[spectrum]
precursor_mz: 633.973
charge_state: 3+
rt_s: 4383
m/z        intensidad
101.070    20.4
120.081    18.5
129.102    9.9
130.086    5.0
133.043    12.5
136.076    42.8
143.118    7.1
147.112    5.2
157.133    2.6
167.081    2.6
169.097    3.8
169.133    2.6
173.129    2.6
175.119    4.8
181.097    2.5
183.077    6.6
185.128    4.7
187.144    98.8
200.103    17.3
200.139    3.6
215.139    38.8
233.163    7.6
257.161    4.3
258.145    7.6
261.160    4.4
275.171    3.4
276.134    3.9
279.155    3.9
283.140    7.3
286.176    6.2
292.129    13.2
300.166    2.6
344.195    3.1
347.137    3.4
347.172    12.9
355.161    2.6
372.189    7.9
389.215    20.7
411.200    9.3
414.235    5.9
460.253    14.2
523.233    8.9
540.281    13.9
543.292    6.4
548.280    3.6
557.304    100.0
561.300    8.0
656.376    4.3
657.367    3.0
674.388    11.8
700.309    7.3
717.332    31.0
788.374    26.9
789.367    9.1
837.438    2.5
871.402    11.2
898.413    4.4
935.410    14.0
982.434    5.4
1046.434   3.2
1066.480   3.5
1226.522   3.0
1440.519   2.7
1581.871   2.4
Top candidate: TLAQFLYQM[+15.9949]AC[+57.0215]PANQK (near certain, 99%)
Modifications: oxidation on M9 and carbamidomethylation on C11; Chemical formula: C83H130N22O25S2; Theoretical neutral mass: 1898.9019 Da; Bonds covered: 13 of 15; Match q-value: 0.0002
Matched peaks: y1 = 147.112 | y2 = 275.171 | y3 = 389.215 | y4 = 460.253 | y5 = 557.304 | y5++ = 279.155 | y6 = 717.332 | y7 = 788.374 | y8 = 935.410 | y10 = 1226.522 | b2 = 215.139 | b3 = 286.176 | b4 = 414.235 | b5 = 561.300 | b6 = 674.388 | y1-H2O = 129.102 | y1-NH3 = 130.086 | y2-H2O = 257.161 | y2-NH3 = 258.145 | y3-NH3 = 372.189 | y5-NH3 = 540.281 | y6-NH3 = 700.309 | y8-CH4SO = 871.402 | y9-NH3 = 1046.434 | b5-H2O = 543.292 | b6-H2O = 656.376 | b6-NH3 = 657.367 | a2 = 187.144 | int LA-CO = 157.133 | int PA = 169.097 | int LA = 185.128 | int AQ = 200.103 | int FL-CO = 233.163 | int FL = 261.160 | int QF = 276.134 | int PAN = 283.140 | int YQ = 292.129 | int QM[+15.9949]A = 347.137 | int AQF = 347.172 | int PANQ = 411.200 | Imm-Q = 101.070 | Imm-F = 120.081 | Imm-C(cam) = 133.043 | Imm-Y = 136.076

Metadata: Biological source: Drosophila melanogaster. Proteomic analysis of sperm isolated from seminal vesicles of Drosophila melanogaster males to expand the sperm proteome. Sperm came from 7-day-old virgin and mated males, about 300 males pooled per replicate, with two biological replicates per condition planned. Enzyme used for proteolysis: trypsin. Which instrument? Q Exactive.